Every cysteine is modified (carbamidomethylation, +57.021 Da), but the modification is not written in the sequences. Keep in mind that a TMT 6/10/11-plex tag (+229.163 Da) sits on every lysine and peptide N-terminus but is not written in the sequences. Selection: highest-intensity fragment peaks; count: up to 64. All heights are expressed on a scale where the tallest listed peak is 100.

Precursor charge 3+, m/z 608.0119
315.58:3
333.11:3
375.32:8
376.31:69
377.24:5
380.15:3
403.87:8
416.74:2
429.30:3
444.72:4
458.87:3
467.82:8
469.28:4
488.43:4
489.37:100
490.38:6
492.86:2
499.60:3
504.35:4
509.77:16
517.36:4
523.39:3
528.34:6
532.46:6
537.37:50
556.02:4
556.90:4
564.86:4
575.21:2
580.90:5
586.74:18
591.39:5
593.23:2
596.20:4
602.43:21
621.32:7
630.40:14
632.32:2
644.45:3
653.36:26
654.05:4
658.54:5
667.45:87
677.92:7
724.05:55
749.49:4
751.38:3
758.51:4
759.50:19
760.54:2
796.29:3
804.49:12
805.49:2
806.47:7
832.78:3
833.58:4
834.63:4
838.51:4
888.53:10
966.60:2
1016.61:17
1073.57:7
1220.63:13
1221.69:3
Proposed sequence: TWLEEQGM(ox)ILK (99%)
Elemental formula: C77[13C]8H138N16[15N]2O23S | Monoisotopic mass: 1821.0112 Da | Precursor mass error: +1.5 ppm | Explained intensity: 76% | From protein: DNA ligase 1 (LIG1, P18858) | Location: 494-504 | Species: Homo sapiens | Observed mass: 1821.014 Da | Order not shown by the fragments: T1-W2
Ions assigned: 489.37 y(2), 667.45 b(9) 2+, 376.31 y(1), 724.05 b(10) 2+, 537.37 b(7) 2+, 653.36 y(9) 2+, 602.43 y(3) or a(3), 759.50 b(4), 1016.61 b(6), 630.40 b(3), 1220.63 b(8), 888.53 b(5), 403.87 y(5) 2+, 467.82 y(6) 2+, 375.32 y(4) 2+, 806.47 y(5), 1073.57 b(7), 490.38 y(2) 13C, 532.46 y(7) 2+, 377.24 y(1) 13C, 444.72 b(5) 2+, 749.49 y(4), 517.36 b(2), 1221.69 b(8) 13C, 760.54 b(4) 13C

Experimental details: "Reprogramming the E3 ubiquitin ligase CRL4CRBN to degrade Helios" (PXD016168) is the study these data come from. The sample derives from Homo sapiens. Recorded for this sample: run type: fraction series; strain: Jurkat; material: cells; health: T-cell acute lymphoblastic leukemia cell line; time: 4 hours; tmt channels: vehicle (DMSO) x3, ALV1 1 µM, ALV2 1 µM; fraction: 9. The peptides come from proteins digested with trypsin. The mass spectrometer used was Orbitrap Fusion Lumos, with CID as the fragmentation method. The fragment scans are low resolution (about ±0.5 m/z).